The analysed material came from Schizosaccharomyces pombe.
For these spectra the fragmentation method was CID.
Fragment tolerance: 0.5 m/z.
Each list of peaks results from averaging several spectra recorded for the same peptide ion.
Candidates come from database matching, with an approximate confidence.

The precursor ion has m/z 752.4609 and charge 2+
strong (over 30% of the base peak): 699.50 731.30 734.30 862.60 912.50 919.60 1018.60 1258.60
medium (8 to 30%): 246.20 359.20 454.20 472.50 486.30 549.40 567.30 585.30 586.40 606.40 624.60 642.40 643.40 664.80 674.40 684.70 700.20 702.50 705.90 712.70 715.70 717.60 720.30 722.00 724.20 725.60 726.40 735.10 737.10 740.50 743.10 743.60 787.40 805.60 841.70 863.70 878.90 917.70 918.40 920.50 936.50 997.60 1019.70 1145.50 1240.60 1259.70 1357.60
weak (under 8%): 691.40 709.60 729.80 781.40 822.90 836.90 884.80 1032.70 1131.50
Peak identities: {"246.20": "y2", "359.20": "y3", "472.50": "y4", "699.50": "y6", "862.60": "y7", "919.60": "y8", "1018.60": "y9", "1131.50": "y10", "486.30": "b5", "585.30": "b6", "642.40": "b7", "805.60": "b8", "918.40": "b9", "1032.70": "b10", "1145.50": "b11", "1258.60": "b12", "1357.60": "b13", "567.30": "b6-H2O", "787.40": "b8-H2O", "1240.60": "b12-H2O", "743.60": "parent-H2O^2", "863.70": "y7+i", "920.50": "y8+i", "1019.70": "y9+i", "1259.70": "b12+i"}
Call: ISTALVGYLNILVK
Probability correct: 0.99
Modified residues: none; Share of listed intensity explained: 48%; Bonds covered: 10 of 13; Protein match: Phosphoacetylglucosamine mutase 1 (SPAC13C5.05c, Q09687); Protein positions: 292-305; Residues the ladder does not order: I1-A4